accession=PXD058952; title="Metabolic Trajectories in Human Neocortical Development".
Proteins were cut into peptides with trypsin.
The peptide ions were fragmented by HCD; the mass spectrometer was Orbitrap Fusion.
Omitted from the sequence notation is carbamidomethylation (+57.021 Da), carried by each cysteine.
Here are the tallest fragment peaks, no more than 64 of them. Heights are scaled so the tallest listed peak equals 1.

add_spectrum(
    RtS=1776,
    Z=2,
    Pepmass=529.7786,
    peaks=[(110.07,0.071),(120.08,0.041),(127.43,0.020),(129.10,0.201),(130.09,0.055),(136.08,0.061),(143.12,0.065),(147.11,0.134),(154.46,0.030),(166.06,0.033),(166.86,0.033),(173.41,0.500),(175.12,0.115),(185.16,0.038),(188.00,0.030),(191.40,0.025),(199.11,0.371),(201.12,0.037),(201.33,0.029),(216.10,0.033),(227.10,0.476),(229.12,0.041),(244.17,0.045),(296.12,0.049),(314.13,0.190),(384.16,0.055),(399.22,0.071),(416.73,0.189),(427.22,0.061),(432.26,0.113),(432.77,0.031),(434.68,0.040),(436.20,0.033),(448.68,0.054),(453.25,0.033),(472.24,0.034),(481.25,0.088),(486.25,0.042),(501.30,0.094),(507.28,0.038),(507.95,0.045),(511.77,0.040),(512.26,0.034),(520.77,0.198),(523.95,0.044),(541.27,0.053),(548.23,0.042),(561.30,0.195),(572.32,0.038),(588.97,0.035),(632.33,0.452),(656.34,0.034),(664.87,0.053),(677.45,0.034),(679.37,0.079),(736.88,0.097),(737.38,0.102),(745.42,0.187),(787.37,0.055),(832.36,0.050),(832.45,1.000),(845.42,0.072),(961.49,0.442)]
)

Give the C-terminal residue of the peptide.
R, that is, arginine.

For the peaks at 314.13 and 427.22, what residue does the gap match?
Gap of 113.09 observed, consistent with residue mass 113.08 for leucine or isoleucine (L/I).

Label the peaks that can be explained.
  175.12 y(1)
  199.11 a(2)
  201.12 internal SL
  227.10 b(2)
  296.12 b(3)-H2O
  314.13 b(3)
  399.22 a(4)
  416.73 y(7)^2+
  427.22 b(4)
  432.26 y(3)
  472.24 y(8)-H2O^2+
  481.25 y(8)^2+
  520.77 prec-H2O^2+
  561.30 y(4)
  632.33 y(5)
  737.38 b(7)-H2O
  745.42 y(6)
  832.45 y(7)
  961.49 y(8)

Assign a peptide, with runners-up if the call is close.
PESLAEKER
Match probability: 99%

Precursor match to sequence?
We calculate m/z 529.7775, so the error is +2.1 ppm.